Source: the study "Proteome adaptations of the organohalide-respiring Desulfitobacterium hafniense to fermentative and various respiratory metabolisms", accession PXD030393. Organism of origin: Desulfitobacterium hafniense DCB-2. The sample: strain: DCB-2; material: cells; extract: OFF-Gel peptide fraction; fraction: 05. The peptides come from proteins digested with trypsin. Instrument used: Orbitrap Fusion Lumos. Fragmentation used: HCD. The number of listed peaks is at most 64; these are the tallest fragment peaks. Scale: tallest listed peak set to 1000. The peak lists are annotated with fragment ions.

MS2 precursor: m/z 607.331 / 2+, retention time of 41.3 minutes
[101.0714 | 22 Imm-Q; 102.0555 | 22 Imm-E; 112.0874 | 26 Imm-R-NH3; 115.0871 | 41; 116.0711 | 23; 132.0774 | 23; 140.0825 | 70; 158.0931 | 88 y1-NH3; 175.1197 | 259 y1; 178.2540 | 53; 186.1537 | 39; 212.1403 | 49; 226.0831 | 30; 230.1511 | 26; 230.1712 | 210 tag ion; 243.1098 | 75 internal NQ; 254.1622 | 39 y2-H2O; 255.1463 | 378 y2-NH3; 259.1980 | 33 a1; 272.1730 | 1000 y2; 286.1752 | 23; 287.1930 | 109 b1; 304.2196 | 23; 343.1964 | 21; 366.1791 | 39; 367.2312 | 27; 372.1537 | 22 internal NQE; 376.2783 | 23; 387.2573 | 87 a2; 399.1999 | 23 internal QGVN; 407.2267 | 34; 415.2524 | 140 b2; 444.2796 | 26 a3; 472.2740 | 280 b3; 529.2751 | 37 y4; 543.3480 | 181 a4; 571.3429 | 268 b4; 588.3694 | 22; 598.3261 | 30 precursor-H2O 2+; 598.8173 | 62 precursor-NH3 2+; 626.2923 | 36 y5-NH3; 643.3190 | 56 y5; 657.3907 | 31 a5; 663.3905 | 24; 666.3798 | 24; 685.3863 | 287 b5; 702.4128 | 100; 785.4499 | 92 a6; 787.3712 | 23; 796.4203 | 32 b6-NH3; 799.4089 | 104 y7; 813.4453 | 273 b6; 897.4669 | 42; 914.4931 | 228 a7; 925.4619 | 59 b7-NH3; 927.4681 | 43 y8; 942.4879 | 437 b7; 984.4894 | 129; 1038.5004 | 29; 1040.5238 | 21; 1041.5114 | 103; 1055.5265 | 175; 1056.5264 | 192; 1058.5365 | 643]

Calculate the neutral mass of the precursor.
1212.647 Da [(m/z − 1.00728) × 2].

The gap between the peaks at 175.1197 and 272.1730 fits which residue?
gap=97.0533; residue=proline (P); residue mass=97.0528

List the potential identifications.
{"[+229.1629]-GQGVNQEPR": "99%"}

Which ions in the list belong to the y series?
y1, y2, y4, y5, y7 and y8.